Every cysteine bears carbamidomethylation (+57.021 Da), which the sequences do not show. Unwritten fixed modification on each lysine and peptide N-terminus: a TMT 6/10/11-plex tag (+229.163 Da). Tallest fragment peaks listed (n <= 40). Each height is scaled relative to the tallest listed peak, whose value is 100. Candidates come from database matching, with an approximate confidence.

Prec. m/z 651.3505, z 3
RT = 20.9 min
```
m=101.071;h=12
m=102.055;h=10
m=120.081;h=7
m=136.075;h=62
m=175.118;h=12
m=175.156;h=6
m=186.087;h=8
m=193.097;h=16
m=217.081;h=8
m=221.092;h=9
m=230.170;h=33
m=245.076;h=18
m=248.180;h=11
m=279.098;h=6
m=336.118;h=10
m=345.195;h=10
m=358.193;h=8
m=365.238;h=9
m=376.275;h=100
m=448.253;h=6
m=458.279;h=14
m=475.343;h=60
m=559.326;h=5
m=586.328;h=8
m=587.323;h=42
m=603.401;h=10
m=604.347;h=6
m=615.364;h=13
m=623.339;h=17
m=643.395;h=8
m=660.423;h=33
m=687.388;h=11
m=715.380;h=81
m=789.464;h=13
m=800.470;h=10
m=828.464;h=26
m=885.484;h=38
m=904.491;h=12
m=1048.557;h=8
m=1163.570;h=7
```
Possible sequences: {"DLEQIGYDEGQVK": "99%"}
Chemical formula: C80[13C]8H140N18[15N]2O29 | Calculated monoisotopic mass: 1951.0304 Da | Mass error: -0.4 ppm | Share of listed intensity explained: 87% | Protein: Cytochrome c1 (D0Y83_02490, A0A3T1CEN1) | Protein positions: 90-102 | Protein's organism: Qipengyuania flava | Precursor neutral mass: 1951.030 Da
Annotation: 376.275 y1 +K | 475.343 y2 +V | 603.401 y3 +Q | 660.423 y4 +G | 789.464 y5 +E | 904.491 y6 +D | 345.195 b1 +D | 458.279 b2 +L | 587.323 b3 +E | 715.380 b4 +Q | 828.464 b5 +I | 885.484 b6 +G | 1048.557 b7 +Y | 1163.570 b8 +D | 643.395 y4-NH3 | 559.326 a3 | 687.388 a4 | 800.470 a5 | 186.087 int(GQ) | 193.097 int(GY-CO) | 217.081 int(DE-CO) | 221.092 int(GY) | 245.076 int(DE) | 279.098 int(YD) | 336.118 int(GYD) | 101.071 Q immonium | 102.055 E immonium | 136.075 Y immonium | 230.170 cleaved tag

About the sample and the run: Sampled organism(s): Qipengyuania flava. Experimental condition: strain: 21-3; genome: CP032228; material: cells; genotype: wild type; medium: 2216E marine broth in artificial seawater. The proteins underwent trypsin digestion. Acquired on Q Exactive Plus with HCD.